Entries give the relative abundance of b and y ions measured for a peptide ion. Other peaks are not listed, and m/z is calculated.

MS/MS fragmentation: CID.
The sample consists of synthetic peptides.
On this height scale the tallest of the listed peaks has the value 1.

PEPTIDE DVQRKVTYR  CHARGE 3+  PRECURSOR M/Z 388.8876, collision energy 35
169.595 <0.021> y2++, 175.119 <0.037> y1+, 215.103 <0.056> b2+, 220.119 <0.005> y3++, 250.135 <0.004> b4++, 314.182 <0.014> b5++, 333.700 <0.011> y5++, 338.182 <0.071> y2+, 343.161 <0.008> b3+, 363.716 <0.254> b6++,
411.751 <0.108> y6++, 414.240 <0.032> b7++, 439.230 <0.401> y3+, 475.780 <1.000> y7++, 495.772 <0.016> b8++, 499.262 <0.023> b4+, 525.314 <0.028> y8++, 538.298 <0.135> y4+, 627.357 <0.080> b5+, 666.393 <0.009> y5+,
726.426 <0.002> b6+, 827.473 <0.001> b7+, 990.537 <0.001> b8+

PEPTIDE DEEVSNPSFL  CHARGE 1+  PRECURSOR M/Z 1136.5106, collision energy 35
366.202 <0.005> y3+, 374.119 <0.032> b3+, 463.255 <0.393> y4+, 473.188 <0.059> b4+, 560.220 <0.024> b5+, 577.298 <0.078> y5+, 664.330 <0.092> y6+, 674.263 <0.127> b6+, 763.398 <0.042> y7+, 771.316 <0.024> b7+,
858.348 <0.094> b8+, 892.441 <0.055> y8+, 1005.416 <1.000> b9+, 1021.484 <0.011> y9+

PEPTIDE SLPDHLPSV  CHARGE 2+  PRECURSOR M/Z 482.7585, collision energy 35
201.123 <0.111> b2+, 205.118 <0.009> y2+, 298.176 <0.004> b3+, 302.171 <0.043> y3+, 332.177 <0.003> b6++, 334.174 <0.001> y6++, 380.703 <0.013> b7++, 382.701 <1.000> y7++, 413.203 <0.001> b4+, 415.255 <0.026> y4+,
424.219 <0.050> b8++, 439.243 <0.011> y8++, 550.262 <0.007> b5+, 552.314 <0.003> y5+, 663.346 <0.035> b6+, 667.341 <0.006> y6+, 760.399 <0.009> b7+, 764.394 <0.428> y7+, 847.431 <0.023> b8+, 877.478 <0.001> y8+

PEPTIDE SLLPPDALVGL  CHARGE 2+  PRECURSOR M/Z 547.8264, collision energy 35
201.123 <0.148> b2+, 288.192 <0.065> y3+, 314.207 <0.340> b3+, 401.276 <0.165> y4+, 411.260 <0.053> b4+, 472.313 <0.187> y5+, 587.340 <0.024> y6+, 623.340 <0.164> b6+, 684.393 <0.093> y7+, 694.377 <0.170> b7+,
781.445 <1.000> y8+, 807.461 <0.186> b8+, 906.529 <0.302> b9+, 963.551 <0.133> b10+

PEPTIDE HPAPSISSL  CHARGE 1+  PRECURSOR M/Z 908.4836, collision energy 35
306.156 <0.020> b3+, 306.166 <0.020> y3+, 403.209 <0.003> b4+, 419.250 <0.015> y4+, 490.241 <0.013> b5+, 506.282 <0.012> y5+, 603.325 <0.576> b6+, 603.335 <0.576> y6+, 674.372 <1.000> y7+, 690.357 <0.018> b7+,
771.425 <0.417> y8+, 777.389 <0.043> b8+